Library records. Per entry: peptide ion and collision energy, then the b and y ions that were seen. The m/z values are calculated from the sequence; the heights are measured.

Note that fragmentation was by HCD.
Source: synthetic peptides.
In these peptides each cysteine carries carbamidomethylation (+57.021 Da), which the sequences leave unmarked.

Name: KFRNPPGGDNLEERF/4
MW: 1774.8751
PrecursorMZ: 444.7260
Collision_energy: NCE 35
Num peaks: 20
166.086 10 y1
226.119 1 y3^2
273.661 2 b4^2
322.187 27 y2
347.182 2 y5^2
370.714 6 b6^2
399.224 13 b7^2
427.735 23 b8^2
432.272 3 b3
451.230 82 y3
485.249 75 b9^2
542.270 100 b10^2
546.315 13 b4
580.273 89 y4
598.812 6 b11^2
643.367 6 b5
693.357 5 y5
797.442 1 b7
969.490 6 b9
1083.533 2 b10

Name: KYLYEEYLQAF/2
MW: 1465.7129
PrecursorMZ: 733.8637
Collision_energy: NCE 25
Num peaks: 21
166.086 77 y1
237.123 100 y2
292.166 3 b2
365.182 22 y3
413.703 3 b6^2
478.266 5 y4
495.234 17 b7^2
551.776 23 b8^2
568.313 20 b4
615.806 27 b9^2
641.329 3 y5
651.324 31 b10^2
697.356 16 b5
770.372 2 y6
826.398 39 b6
899.415 1 y7
989.461 93 b7
1062.478 2 y8
1102.546 94 b8
1230.604 95 b9
1301.641 27 b10

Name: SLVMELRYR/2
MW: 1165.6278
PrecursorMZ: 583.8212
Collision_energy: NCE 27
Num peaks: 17
175.119 56 y1
201.123 100 b2
300.192 67 b3
304.187 52 y4^2
338.182 20 y2
431.232 5 b4
434.229 18 y6^2
483.763 66 y7^2
494.283 5 y3
540.305 18 y8^2
560.275 15 b5
607.367 41 y4
736.410 20 y5
829.460 28 b7
867.451 38 y6
966.519 22 y7
992.523 46 b8

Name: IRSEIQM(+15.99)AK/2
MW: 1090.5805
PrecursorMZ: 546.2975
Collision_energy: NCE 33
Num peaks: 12
147.113 54 y1
218.150 46 y2
270.192 8 b2
364.208 38 b6^2
365.185 23 y3
437.726 23 b7^2
486.267 54 b4
599.351 69 b5
727.410 100 b6
822.403 15 y7
874.445 31 b7
945.482 23 b8

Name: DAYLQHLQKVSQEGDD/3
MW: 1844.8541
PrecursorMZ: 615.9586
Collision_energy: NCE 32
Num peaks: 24
134.045 100 y1
187.071 94 b2
249.072 54 y2
306.093 11 y3
350.135 51 b3
435.136 20 y4
463.219 9 b4
563.194 6 y5
628.299 51 y11^2
642.341 17 b11^2
650.226 14 y6
692.329 14 y12^2
706.370 17 b12^2
728.336 17 b6
748.871 40 y13^2
799.402 9 b14^2
830.402 74 y14^2
841.420 17 b7
856.916 14 b15^2
877.390 17 y8
969.479 20 b8
1005.448 14 y9
1118.532 14 y10
1255.591 11 y11

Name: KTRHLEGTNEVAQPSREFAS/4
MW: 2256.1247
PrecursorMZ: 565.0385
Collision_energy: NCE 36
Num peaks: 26
106.050 16 y1
177.087 4 y2
383.222 2 b6^2
389.535 2 b10^3
397.196 9 y7^2
411.733 2 b7^2
446.237 1 b12^3
462.257 5 b8^2
519.278 29 b9^2
523.310 2 b4
550.285 1 b15^3
583.799 100 b10^2
602.319 3 b16^3
609.299 2 y5
633.333 34 b11^2
645.333 2 b17^3
668.852 14 b12^2
694.356 2 b18^3
696.331 4 y6
732.881 3 b13^2
765.437 4 b6
793.384 60 y7
921.442 4 y8
967.496 1 b17^2
992.480 6 y9
1166.591 2 b10

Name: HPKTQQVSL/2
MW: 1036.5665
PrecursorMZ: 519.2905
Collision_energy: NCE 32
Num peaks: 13
110.071 100 Imm-H
132.102 15 y1
219.134 71 y2
235.119 20 b2
360.693 13 b6^2
410.227 34 b7^2
453.743 16 b8^2
574.320 10 y5
592.320 14 b5
720.379 34 b6
803.462 9 y7
819.447 19 b7
900.515 35 y8